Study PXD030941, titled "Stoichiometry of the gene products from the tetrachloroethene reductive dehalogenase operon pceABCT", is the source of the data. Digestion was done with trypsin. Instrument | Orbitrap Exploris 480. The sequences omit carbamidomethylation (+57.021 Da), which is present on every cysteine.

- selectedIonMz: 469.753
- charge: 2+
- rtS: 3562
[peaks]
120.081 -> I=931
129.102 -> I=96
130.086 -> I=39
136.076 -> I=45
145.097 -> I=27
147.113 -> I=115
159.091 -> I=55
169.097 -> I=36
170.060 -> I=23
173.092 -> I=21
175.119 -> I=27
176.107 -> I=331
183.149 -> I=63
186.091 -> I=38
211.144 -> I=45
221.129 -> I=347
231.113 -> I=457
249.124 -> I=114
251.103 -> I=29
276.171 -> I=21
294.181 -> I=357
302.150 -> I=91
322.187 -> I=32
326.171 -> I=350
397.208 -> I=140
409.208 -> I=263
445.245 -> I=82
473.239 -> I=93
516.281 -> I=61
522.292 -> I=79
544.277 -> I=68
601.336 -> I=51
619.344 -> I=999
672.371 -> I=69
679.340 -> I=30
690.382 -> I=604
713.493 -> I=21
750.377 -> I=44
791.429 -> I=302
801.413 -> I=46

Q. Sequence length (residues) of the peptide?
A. 8 amino acid residues.

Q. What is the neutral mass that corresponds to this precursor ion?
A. The value is 937.491 Da, the product of (m/z − 1.00728) and 2.

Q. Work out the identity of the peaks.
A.
147.11,y1 +K
294.18,y2 +F
409.21,y3 +D
522.29,y4 +I
619.34,y5 +P
690.38,y6 +A
791.43,y7 +T
249.12,b2 +FT
129.10,y1-H2O
130.09,y1-NH3
276.17,y2-H2O
601.34,y5-H2O
672.37,y6-H2O
231.11,b2-H2O
302.15,b3-H2O
221.13,a2
145.10,int TA-CO
169.10,int AP
173.09,int TA
183.15,int PI-CO
211.14,int PI
326.17,int PID
397.21,int APID
473.24,int PIDF
120.08,imm. F

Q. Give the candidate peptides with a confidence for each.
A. FTAPIDFK, probability 99%

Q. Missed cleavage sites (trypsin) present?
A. The peptide contains none.